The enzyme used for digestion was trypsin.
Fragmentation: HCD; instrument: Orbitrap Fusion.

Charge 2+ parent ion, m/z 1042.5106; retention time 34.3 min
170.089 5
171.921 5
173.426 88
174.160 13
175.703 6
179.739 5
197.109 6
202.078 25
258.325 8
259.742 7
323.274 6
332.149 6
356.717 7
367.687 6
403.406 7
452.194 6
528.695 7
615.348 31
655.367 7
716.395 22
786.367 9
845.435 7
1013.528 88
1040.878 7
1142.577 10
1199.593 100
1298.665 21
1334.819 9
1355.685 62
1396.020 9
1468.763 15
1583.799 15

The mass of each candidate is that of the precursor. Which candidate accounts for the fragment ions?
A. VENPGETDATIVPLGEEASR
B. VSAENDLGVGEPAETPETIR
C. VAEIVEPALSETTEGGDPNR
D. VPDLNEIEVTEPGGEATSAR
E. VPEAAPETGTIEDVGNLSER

Answer: B, VSAENDLGVGEPAETPETIR. Number of matched b and y ions: 0 for A, 11 for B, 1 for C, 0 for D and 0 for E.

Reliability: 0.99
Ion assignments: y5 (615.348), y6 (716.395), b8 (786.367), y7 (845.435), y9 (1013.528), y10 (1142.577), y11 (1199.593), y12 (1298.665), y13 (1355.685), y14 (1468.763), y15 (1583.799)